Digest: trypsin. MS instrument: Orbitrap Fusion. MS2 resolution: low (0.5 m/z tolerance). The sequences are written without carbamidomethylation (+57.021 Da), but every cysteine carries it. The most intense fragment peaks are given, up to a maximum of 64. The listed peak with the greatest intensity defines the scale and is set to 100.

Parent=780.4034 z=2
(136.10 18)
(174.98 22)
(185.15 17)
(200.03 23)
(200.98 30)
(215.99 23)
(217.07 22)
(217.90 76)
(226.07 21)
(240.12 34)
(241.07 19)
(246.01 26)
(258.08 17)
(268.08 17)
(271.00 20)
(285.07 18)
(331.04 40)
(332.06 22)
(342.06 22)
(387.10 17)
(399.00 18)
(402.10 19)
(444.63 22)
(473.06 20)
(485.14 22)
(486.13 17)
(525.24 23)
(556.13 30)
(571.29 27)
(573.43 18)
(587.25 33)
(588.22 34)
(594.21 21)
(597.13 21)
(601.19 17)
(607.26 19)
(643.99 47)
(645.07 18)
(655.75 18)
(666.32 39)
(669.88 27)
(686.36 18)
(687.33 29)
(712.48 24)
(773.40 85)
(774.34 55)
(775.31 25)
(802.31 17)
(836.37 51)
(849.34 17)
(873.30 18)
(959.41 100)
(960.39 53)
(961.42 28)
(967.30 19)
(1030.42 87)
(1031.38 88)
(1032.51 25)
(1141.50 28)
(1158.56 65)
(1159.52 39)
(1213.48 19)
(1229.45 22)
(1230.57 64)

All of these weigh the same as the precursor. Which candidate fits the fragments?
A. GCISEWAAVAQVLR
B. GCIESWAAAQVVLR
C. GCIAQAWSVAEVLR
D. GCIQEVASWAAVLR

C fits best. b and y ion matches: 5 for A, 6 for B, 13 for C and 11 for D.

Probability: 0.99
Peak identities: {"y1": 174.98, "y5": 587.25, "y6": 686.36, "y7": 773.40, "y8": 959.41, "y9": 1030.42, "y10": 1158.56, "y11": 1229.45, "b2": 217.90, "b3": 331.04, "b4": 402.10, "b6": 601.19, "y10-NH3": 1141.50, "b2-H2O": 200.03, "y3 or y7^2": 387.10, "y7 isotope": 774.34, "y8 isotope": 960.39, "y10 isotope": 1159.52}